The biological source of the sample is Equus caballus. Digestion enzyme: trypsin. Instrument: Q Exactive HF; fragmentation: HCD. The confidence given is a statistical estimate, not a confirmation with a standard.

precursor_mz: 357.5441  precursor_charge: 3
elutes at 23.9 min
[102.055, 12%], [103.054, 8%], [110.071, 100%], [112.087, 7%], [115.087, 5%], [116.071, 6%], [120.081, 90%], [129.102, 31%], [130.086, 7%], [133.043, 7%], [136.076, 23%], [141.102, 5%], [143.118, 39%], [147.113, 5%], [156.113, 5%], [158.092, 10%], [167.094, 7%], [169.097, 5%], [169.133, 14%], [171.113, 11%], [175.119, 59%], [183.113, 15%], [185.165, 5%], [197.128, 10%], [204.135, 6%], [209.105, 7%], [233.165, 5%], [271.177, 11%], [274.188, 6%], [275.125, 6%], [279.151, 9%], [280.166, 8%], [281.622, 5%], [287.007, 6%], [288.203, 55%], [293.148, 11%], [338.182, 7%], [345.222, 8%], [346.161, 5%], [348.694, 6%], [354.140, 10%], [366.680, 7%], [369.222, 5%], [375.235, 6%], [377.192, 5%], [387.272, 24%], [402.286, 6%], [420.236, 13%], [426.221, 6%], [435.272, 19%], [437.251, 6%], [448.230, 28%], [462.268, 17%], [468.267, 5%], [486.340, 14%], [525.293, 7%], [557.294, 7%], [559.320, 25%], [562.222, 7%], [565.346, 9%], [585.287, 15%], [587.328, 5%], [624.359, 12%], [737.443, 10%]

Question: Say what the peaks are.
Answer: 112.087 imm R-NH3 | 158.092 y1-NH3 | 175.119 y1 | 183.113 b2-H2O | 274.188 y2 | 280.166 y5^2+ | 375.235 y3 | 462.268 y4 | 559.320 y5

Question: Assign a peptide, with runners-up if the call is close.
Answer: LSPLTPSTVR, 85%; alternatively KFVHPSLSR, 10%
The evidence is split between these peptides.